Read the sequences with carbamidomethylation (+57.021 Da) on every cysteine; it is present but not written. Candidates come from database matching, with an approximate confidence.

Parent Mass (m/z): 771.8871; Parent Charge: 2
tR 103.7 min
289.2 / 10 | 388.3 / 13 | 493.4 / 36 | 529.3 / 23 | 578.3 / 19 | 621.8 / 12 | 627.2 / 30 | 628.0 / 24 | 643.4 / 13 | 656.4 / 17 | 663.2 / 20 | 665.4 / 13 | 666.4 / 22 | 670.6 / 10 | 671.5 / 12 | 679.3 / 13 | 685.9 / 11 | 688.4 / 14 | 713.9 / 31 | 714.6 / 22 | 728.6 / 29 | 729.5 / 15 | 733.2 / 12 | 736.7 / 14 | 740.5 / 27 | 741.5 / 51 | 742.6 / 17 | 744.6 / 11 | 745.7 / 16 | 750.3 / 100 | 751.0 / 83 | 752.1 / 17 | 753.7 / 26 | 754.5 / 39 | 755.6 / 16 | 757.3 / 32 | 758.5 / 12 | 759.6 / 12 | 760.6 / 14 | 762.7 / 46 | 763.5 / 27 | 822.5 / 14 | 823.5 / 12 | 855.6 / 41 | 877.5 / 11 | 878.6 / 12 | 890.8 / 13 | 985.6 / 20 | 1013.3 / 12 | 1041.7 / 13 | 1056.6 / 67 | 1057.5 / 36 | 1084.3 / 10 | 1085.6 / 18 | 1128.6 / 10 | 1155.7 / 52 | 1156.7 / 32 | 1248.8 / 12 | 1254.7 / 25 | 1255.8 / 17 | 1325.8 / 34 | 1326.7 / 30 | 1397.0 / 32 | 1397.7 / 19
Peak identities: 289.2 = y(3), 388.3 = y(4), 822.5 = b(6), 985.6 = b(7), 493.4 = b(7)²⁺, 1056.6 = b(8), 1155.7 = b(9), 1254.7 = b(10), 1325.8 = b(11), 666.4 = a(5), 762.7 = precursor-H2O²⁺, 1057.5 = b(8) iso1, 1156.7 = b(9) iso1, 1255.8 = b(10) iso1, 1326.7 = b(11) iso1
Suggested sequence: (+43.01)-MDRFTQYAVVAAK - 25% or anything else - 75%

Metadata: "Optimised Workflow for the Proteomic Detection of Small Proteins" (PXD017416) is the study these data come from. Organism: Bacillus subtilis subsp. subtilis str. 168. Recorded for this sample: strain: 168 trp+; material: cells; extract: Lys-C digest; method: LTQ Orbitrap Elite, CID. The fragments were produced by CID. Fragments were measured at unit resolution, so match them within 0.5 m/z.